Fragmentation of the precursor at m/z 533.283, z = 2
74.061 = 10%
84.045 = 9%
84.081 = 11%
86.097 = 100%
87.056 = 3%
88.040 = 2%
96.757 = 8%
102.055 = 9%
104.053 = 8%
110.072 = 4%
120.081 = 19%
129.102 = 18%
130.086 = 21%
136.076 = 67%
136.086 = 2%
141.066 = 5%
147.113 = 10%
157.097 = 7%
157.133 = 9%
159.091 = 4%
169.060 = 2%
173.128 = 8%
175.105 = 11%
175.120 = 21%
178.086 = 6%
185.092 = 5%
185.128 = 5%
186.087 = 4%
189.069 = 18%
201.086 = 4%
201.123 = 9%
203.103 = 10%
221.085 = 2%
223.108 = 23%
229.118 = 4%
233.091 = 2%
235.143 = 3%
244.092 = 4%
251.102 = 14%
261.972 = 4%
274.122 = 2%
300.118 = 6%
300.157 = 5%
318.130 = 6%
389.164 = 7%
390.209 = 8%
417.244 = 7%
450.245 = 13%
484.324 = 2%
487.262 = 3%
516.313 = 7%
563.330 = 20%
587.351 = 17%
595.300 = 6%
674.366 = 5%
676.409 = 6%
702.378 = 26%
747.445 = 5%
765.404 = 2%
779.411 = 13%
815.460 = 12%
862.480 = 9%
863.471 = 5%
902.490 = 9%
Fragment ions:
- 84.045: immonium E-18
- 86.097: immonium L/I
- 88.040: immonium D
- 102.055: immonium E
- 136.076: immonium Y
- 173.128: internal SI-28
- 175.120: y1
- 201.123: internal SI
- 223.108: a2
- 229.118: internal ID
- 233.091: b2-18
- 251.102: b2
- 300.157: internal IDA
- 417.244: y3
- 516.313: y4
- 587.351: y5
- 702.378: y6
- 815.460: y7
- 902.490: y8
Sequences that fit:
1. YSIDAVIER	confident
PTMs: none
Calculated monoisotopic mass: 1064.5502 Da
Matched intensity: 51%
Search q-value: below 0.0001
Measured neutral mass: 1064.551 Da
Order not fixed by the main ion series: I7-E8
Likely interfering peptide: TTDAIIGFAR [z=2] - b2 203.103, b3 318.130, b4 389.164, y4 450.245, y5 563.330, y6 676.409, y7 747.445, y8 862.480

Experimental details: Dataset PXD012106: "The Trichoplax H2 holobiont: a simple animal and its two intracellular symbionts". The sample material stems from Trichoplax sp. H2. Experimental condition: material: whole animals. Digestion: trypsin. Instrument: Q Exactive; fragmentation: HCD.